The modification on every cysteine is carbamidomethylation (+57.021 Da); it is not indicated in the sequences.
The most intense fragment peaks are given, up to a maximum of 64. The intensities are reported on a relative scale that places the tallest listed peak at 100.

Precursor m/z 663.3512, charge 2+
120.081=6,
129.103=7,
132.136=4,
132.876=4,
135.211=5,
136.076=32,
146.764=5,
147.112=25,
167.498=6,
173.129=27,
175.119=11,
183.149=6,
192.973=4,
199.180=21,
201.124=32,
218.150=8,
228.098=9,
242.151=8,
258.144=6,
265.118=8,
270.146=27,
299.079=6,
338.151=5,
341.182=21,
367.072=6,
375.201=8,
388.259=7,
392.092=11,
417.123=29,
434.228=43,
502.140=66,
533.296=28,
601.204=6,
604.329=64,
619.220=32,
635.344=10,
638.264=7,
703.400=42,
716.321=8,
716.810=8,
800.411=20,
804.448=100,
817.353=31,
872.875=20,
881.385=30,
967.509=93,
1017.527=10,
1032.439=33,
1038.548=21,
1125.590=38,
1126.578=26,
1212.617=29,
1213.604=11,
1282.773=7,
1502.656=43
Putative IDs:
1. LSSAYTVAVSEAK 99%
PTMs: none
Intensity explained: 55%
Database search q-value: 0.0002
Neutral mass: 1324.688 Da
Order not fixed by the main ion series: S10-E11
Annotation:
| m/z | ion |
|---|---|
| 804.448 | y8 |
| 967.509 | y9 |
| 604.329 | y6 |
| 434.228 | y4 |
| 703.400 | y7 |
| 1125.590 | y11 |
| 201.124 | b2 |
| 136.076 | Y immonium |
| 1212.617 | y12 |
| 533.296 | y5 |
| 173.129 | a2 |
| 270.146 | b3-H2O |
| 147.112 | y1 |
| 1038.548 | y10 |
| 341.182 | b4-H2O |
| 265.118 | internal YT |
| 218.150 | y2 |
| 129.103 | y1-H2O |
| 258.144 | internal AVS |

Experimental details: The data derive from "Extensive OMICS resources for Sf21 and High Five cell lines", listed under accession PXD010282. Species in the dataset: Spodoptera frugiperda and Trichoplusia ni. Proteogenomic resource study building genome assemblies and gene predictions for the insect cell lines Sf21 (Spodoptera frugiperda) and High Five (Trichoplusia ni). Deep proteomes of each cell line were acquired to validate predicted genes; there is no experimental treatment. Recorded for this sample: strain: High Five; material: cells; extract: tryptic peptides, high pH reversed-phase prefractionated; method: MaxQuant Andromeda peak list, HCD FTMS. The peptides come from proteins digested with trypsin. Processing: isotope clusters collapsed and converted to charge 1; other peaks left as measured.